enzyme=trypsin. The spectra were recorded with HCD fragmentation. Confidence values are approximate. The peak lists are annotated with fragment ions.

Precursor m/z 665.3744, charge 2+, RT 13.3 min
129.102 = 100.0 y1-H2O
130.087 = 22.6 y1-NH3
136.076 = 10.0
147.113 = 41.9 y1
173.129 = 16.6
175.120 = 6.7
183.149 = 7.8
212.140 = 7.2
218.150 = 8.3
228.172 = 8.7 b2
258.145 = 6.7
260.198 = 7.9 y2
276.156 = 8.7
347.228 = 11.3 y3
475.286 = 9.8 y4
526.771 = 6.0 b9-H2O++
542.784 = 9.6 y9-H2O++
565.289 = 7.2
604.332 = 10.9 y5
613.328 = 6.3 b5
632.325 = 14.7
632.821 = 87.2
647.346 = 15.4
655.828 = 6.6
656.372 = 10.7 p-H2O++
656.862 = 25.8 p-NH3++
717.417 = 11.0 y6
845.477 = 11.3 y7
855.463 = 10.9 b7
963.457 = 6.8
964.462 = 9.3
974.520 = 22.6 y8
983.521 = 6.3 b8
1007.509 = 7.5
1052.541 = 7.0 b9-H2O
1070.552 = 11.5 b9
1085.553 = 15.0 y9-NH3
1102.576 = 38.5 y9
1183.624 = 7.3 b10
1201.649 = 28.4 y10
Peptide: KVQEQLEQSIK [0.99]
Explained intensity: 66%
Cleavages seen: 10 of 10
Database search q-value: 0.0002
Observed mass: 1328.734 Da
Stretches of unproven order: none